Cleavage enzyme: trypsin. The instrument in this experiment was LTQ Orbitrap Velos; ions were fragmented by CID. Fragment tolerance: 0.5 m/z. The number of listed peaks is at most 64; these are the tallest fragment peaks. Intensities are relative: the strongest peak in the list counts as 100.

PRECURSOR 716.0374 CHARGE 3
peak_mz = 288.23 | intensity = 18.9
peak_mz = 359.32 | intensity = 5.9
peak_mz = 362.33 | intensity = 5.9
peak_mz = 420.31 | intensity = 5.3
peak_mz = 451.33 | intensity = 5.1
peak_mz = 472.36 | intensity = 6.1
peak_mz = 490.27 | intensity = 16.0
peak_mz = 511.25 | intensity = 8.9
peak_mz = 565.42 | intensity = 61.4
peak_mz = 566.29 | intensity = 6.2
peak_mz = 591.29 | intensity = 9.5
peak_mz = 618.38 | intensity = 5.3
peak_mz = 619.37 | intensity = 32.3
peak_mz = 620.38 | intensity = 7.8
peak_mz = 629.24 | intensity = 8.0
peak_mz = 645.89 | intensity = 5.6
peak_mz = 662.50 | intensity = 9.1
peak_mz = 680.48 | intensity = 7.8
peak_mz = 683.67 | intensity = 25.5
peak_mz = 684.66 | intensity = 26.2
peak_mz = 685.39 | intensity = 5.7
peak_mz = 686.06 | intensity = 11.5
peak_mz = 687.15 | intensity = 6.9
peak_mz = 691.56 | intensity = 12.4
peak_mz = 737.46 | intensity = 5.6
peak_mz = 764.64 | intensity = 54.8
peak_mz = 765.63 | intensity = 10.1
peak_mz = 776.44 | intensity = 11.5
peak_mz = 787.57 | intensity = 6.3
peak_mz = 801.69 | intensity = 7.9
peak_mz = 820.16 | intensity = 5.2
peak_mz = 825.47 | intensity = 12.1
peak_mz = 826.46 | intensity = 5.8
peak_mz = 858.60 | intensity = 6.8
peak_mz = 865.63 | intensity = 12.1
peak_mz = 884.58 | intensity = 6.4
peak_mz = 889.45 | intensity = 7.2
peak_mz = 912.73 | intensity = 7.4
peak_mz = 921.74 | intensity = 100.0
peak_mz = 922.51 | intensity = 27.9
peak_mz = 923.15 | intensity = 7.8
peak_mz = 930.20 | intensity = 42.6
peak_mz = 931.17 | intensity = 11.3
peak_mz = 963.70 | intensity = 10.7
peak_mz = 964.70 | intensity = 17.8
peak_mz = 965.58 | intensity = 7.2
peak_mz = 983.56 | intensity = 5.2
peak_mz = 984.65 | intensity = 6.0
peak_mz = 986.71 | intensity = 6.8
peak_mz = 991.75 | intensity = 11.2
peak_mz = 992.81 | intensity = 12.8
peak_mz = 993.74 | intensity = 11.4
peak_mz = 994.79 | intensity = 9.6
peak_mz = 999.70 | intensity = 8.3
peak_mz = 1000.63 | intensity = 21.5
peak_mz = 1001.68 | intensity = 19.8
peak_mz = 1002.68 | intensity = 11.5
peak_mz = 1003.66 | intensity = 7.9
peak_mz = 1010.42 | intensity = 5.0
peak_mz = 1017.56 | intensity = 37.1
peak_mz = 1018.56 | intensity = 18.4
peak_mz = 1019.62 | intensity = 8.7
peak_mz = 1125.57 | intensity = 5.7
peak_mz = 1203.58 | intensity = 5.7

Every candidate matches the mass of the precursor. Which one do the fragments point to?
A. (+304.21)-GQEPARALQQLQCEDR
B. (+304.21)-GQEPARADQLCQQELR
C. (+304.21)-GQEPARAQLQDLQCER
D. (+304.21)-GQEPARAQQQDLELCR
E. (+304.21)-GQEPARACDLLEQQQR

The answer is B. Matched b and y ions per candidate: 11 for A, 21 for B, 11 for C, 10 for D and 13 for E.

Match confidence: 99%
Identified fragments:
ion	m/z
y2	288.23
b1	362.33
b2	490.27
b8++	565.42
a3	591.29
b3	619.37
y11++	680.48
b10++	686.06
b11++	737.46
y13++	764.64
y6	776.44
b5	787.57
b13++	865.63
y7	889.45
b14++	930.20
y8	1017.56
y8 isotope	1018.56
y10	1203.58